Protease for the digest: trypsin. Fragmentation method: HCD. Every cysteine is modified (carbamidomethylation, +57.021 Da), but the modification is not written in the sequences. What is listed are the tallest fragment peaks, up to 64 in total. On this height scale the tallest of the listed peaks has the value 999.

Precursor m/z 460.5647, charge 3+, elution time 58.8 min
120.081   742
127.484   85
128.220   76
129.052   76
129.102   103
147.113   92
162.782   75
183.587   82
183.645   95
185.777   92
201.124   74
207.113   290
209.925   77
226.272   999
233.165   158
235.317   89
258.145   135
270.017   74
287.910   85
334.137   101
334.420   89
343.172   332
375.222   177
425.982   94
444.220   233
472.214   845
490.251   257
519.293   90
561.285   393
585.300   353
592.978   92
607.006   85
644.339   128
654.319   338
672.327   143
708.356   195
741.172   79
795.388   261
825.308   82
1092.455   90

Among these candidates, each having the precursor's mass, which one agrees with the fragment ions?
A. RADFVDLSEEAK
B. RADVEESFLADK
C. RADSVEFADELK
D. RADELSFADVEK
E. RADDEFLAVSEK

(D)

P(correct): 99%
Peaks accounted for: y1 (147.113) | y3 (375.222) | y4 (490.251) | y5 (561.285) | y6 (708.356) | y7 (795.388) | b3 (343.172) | b4 (472.214) | b5 (585.300) | b6 (672.327) | y1-H2O (129.102) | y2-H2O (258.145) | b6-H2O (654.319) | a4 (444.220) | a6 (644.339) | int(LS) (201.124) | int(FAD) (334.137) | Imm-F (120.081)